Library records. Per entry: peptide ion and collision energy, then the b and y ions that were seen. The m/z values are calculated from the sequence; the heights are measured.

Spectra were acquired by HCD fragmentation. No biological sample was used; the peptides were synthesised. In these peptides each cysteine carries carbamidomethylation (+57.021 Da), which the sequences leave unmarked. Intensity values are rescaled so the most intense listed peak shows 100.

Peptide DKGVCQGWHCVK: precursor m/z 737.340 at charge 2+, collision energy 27
147.113 14 y1
244.129 29 b2
246.181 16 y2
301.151 9 b3
400.219 28 b4
406.212 48 y3
534.738 10 b9++
537.734 10 y8++
543.271 46 y4
560.250 12 b5
587.268 7 y9++
614.753 47 b10++
615.779 100 y10++
664.287 60 b11++
679.826 90 y11++
688.308 15 b6
786.372 41 y6
914.430 21 y7
931.409 18 b8
1068.468 33 b9
1074.461 96 y8
1173.529 13 y9
1228.499 13 b10
1230.551 65 y10
1327.567 6 b11

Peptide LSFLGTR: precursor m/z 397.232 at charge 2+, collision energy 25
175.119 4 y1
201.123 29 b2
276.167 2 y2
297.174 11 y5++
333.188 58 y3
348.192 6 b3
446.272 47 y4
593.341 100 y5
680.373 86 y6

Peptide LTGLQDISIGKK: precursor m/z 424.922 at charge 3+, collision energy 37
147.113 34 y1
215.139 23 b2
223.160 1 y4++
266.676 2 y5++
272.160 25 b3
275.208 25 y2
323.218 3 y6++
332.229 91 y3
385.245 10 b4
444.761 2 y8++
445.313 38 y4
501.303 2 y9++
513.303 3 b5
529.814 2 y10++
532.345 100 y5
628.330 6 b6
645.429 32 y6
760.456 47 y7
888.515 20 y8
1001.599 2 y9
1058.620 2 y10

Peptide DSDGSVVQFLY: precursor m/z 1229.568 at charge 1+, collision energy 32
182.081 15 y1
375.115 38 b4
462.147 62 b5
561.215 100 b6
660.284 58 b7
788.342 27 b8
935.411 45 b9

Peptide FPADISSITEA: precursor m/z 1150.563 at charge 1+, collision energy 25
245.128 5 b2
316.166 8 b3
431.193 30 b4
544.277 68 b5
631.309 39 b6
718.341 47 b7
720.377 6 y7
831.425 100 b8
932.472 34 b9
1003.494 8 y10
1061.515 67 b10

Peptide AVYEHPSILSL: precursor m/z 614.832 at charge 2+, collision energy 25
110.071 3 immonium H
132.102 33 y1
171.113 18 b2
219.134 100 y2
332.218 7 y3
449.227 3 b8++
505.769 6 b9++
549.285 12 b10++
600.278 15 b5
629.387 6 y6
784.362 6 b7
895.488 5 y8
897.446 39 b8
1010.531 90 b9
1058.552 36 y9
1097.563 21 b10

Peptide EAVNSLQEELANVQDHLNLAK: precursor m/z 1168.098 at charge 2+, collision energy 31
147.113 19 y1
201.087 54 b2
218.150 16 y2
300.155 26 b3
331.234 21 y3
445.277 35 y4
501.230 33 b5
558.361 34 y5
614.314 15 b6
695.420 70 y6
810.447 36 y7
938.505 44 y8
961.503 13 y17++
1000.458 20 b9
1018.524 17 y18++
1037.574 38 y9
1151.617 69 y10
1222.654 100 y11
1335.738 54 y12
1464.781 53 y13
1593.823 45 y14
1721.882 21 y15

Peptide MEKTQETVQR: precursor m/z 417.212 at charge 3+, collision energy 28
175.119 42 y1
261.090 12 b2
303.178 47 y2
402.246 74 y3
495.272 55 y8++
503.294 86 y4
559.794 100 y9++
632.336 58 y5
760.395 31 y6
861.442 63 y7

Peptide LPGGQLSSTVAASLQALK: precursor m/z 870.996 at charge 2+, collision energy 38
147.113 47 y1
211.144 23 b2
260.197 40 y2
268.166 12 b3
325.187 26 b4
331.234 51 y3
453.246 100 b5
459.293 42 y4
566.330 19 b6
572.377 30 y5
653.362 11 b7
659.409 47 y6
730.446 40 y7
740.394 9 b8
801.483 54 y8
814.454 12 y17++
841.441 14 b9
900.551 23 y9
940.510 25 b10
1001.599 21 y10
1011.547 12 b11
1082.584 5 b12
1088.631 32 y11
1169.616 5 b13
1175.663 63 y12
1288.747 23 y13
1473.827 2 y15
1530.849 12 y16